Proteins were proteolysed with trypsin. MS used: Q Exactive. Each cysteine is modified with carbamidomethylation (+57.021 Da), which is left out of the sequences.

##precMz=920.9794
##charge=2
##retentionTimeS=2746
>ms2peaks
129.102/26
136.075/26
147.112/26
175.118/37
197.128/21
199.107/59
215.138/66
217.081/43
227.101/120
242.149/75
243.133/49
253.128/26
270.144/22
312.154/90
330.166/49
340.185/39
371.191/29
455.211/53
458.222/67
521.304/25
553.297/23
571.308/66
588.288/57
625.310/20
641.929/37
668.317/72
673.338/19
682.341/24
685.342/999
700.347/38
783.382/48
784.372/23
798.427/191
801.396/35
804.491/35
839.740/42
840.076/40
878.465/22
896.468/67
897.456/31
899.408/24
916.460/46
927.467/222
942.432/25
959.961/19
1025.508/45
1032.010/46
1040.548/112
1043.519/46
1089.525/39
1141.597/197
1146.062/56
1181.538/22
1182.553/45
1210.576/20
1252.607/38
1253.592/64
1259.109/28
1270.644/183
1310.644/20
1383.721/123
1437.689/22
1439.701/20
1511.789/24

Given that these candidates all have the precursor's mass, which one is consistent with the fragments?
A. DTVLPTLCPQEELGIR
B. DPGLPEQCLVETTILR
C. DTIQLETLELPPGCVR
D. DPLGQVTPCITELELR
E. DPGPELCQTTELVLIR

DTIQLETLELPPGCVR, listed as C. b and y ions matched: 2 for A, 1 for B, 17 for C, 1 for D and 1 for E.

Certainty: secure
Peak assignments: y(1) (175.12) | TI-H2O internal (197.13) | TI internal (215.14) | b(2) (217.08) | IQ internal (242.15) | LE internal (243.13) | b(3)-H2O (312.15) | b(3) (330.17) | ELP internal (340.19) | QLE internal (371.19) | b(4) (458.22) | b(5)-H2O (553.30) | b(5) (571.31) | y(5) (588.29) | y(6)-NH3 (668.32) | b(6)-H2O (682.34) | y(6) (685.34) | b(6) (700.35) | b(7)-H2O (783.38) | b(7)-NH3 (784.37) | y(7) (798.43) | b(7) (801.40) | b(8)-H2O (896.47) | b(8)-NH3 (897.46) | y(8) (927.47) | b(9)-H2O (1025.51) | y(9) (1040.55) | b(9) (1043.52) | y(10) (1141.60) | y(11) (1270.64) | y(12) (1383.72) | y(13) (1511.79)